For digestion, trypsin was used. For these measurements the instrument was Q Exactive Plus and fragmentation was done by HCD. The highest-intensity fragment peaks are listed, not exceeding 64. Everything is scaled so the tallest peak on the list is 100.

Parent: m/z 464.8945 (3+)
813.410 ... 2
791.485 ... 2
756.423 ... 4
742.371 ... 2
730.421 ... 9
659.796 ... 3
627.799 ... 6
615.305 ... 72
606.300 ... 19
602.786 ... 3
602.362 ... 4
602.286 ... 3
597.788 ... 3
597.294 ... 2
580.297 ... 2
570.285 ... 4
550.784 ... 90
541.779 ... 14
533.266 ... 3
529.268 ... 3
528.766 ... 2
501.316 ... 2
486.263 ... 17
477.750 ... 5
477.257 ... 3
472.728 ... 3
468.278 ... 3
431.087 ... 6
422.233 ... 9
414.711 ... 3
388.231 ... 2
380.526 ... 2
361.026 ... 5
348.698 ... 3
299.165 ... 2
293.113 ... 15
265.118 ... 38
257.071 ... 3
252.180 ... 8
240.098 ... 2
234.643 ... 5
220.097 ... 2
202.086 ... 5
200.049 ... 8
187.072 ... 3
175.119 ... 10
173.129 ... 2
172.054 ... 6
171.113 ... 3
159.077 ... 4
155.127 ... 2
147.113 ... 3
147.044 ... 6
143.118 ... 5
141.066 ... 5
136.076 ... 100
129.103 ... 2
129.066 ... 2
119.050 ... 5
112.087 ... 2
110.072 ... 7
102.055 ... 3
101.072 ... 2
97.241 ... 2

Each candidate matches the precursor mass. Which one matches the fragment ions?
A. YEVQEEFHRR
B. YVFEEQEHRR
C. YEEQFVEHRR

YEEQFVEHRR, choice C.

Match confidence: 99%
Fragment ions: 101.07 immonium Q, 102.06 immonium E, 110.07 immonium H, 112.09 immonium R-NH3, 136.08 immonium Y, 175.12 y1+, 234.64 y3++, 265.12 a2+, 293.11 b2+, 299.17 y4++, 348.70 y5++, 422.23 y6++, 468.28 y3+, 477.26 y7-H2O++, 477.75 y7-NH3++, 486.26 y7++, 541.78 y8-H2O++, 550.78 y8++, 580.30 y4-NH3+, 606.30 y9-H2O++, 615.31 y9++